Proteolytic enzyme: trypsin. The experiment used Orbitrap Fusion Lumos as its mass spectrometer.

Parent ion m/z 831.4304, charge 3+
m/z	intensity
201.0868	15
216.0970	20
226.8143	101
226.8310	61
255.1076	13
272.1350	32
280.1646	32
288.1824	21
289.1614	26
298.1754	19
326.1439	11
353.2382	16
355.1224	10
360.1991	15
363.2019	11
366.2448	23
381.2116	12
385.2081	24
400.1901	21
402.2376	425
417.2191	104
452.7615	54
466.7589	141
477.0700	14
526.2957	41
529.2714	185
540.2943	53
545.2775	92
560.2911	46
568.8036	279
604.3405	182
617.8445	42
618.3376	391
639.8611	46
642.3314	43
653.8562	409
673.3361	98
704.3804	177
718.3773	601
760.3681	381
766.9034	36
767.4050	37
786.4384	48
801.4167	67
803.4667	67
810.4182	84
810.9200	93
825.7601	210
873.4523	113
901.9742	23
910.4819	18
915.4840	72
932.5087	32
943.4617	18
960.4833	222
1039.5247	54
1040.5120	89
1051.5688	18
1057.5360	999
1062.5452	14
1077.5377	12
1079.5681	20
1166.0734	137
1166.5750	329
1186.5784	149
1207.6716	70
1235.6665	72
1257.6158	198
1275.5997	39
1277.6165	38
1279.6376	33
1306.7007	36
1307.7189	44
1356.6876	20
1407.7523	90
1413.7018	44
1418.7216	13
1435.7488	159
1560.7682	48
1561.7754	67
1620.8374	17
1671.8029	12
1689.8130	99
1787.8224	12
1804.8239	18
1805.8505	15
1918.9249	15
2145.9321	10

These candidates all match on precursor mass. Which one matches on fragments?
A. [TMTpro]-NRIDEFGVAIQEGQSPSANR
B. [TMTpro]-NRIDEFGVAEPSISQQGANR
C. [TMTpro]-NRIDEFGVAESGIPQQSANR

[TMTpro]-NRIDEFGVAEPSISQQGANR, candidate B.

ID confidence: 99%
Annotated peaks: 1057.5360 -> y10, 718.3773 -> b10^2, 402.2376 -> b4^2, 653.8562 -> b9^2, 618.3376 -> b8^2, 760.3681 -> y7, 568.8036 -> b7^2, 960.4833 -> y9, 825.7601 -> p-17^3, 1257.6158 -> y12, 529.2714 -> y10^2, 1435.7488 -> b10, 1186.5784 -> y11, 466.7589 -> b5^2, 873.4523 -> y8, 417.2191 -> y4, 1689.8130 -> y16, 673.3361 -> y6, 810.9200 -> b12^2 M+1, 545.2775 -> y5, 1407.7523 -> a10, 1040.5120 -> y10-17, 810.4182 -> b12^2, 915.4840 -> b5-17, 1235.6665 -> b8, 1207.6716 -> a8, 801.4167 -> b12-18^2, 1561.7754 -> y15 M+1, 803.4667 -> b4, 1039.5247 -> y10-18, 540.2943 -> b6^2, 1560.7682 -> y15, 786.4384 -> b4-17, 560.2911 -> b7-17^2, 1413.7018 -> y14, 767.4050 -> b11^2 M+1, 1306.7007 -> b9, 766.9034 -> b11^2, 272.1350 -> y2-17, 280.1646 -> internal PSI-18, 932.5087 -> b5, 289.1614 -> y2, 385.2081 -> internal PSIS, 400.1901 -> y4-17, 288.1824 -> b2^2, 1356.6876 -> y13, 216.0970 -> internal SQ, 1079.5681 -> b6, 298.1754 -> internal PSI, 910.4819 -> b14^2, 943.4617 -> y9-17, 360.1991 -> y3, 201.0868 -> internal AE, 1062.5452 -> b6-17, 1418.7216 -> b10-17, 1671.8029 -> y16-18, 1787.8224 -> y17-17